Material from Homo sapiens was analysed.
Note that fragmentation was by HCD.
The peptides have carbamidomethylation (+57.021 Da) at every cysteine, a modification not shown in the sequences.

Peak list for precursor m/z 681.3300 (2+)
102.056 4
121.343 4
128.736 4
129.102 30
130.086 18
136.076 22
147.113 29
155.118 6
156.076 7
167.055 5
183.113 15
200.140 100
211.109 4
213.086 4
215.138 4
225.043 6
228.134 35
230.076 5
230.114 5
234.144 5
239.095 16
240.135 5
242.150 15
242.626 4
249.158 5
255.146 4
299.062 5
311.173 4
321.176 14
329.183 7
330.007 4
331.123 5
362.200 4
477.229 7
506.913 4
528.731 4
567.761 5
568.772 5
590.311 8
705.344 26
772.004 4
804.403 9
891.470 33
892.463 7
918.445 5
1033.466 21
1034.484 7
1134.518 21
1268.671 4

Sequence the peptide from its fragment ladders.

A precursor at m/z 681.3300 with charge 2+ means a neutral mass of 1360.645 Da.

y series read C-terminus first; origin at water plus a proton (19.018):
y1 147.113: +128.095 = K
y3 362.200: +215.087 = possibly N + T, or Q + S
y4 477.229: +115.029 = D
y5 590.311: +113.082 = L/I
y6 705.344: +115.033 = D
y7 804.403: +99.059 = V
y8 918.445: +114.042 = N
y9 1033.466: +115.021 = perhaps D
y10 1134.518: +101.052 = T
Intact peptide (MH+) less the final y ion: 227.13 = possibly A + R, or L/I + N, or Q + V

Here is the b series, read from the N-terminus and starting from a proton (1.007):
b2 228.134: +227.127 = possibly A + R, or L/I + N, or Q + V
b3 329.183: +101.049 = T

Combined: {227.127}T{115.021}NVDLD{215.087}K. These steps give only the mass of each gap. L stands for leucine or isoleucine, which have the same mass.

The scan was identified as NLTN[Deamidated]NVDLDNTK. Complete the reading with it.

227.127 Da is NL, whose residues add up to 227.127.
115.021 Da is N[Deamidated], whose residues add up to 115.027.
215.087 Da is NT, whose residues add up to 215.091.
The whole peptide comes to 1360.647 Da, against 1360.645 measured.

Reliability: confident
Assignments:
147.11	y1
362.20	y3
477.23	y4
590.31	y5
705.34	y6
804.40	y7
918.45	y8
1033.47	y9
1134.52	y10
567.76	y10^2
228.13	b2
329.18	b3
129.10	y1-H2O
130.09	y1-NH3
211.11	b2-NH3
311.17	b3-H2O
200.14	a2
215.14	LT internal
230.08	N[Deamidated]N internal
331.12	TN[Deamidated]N internal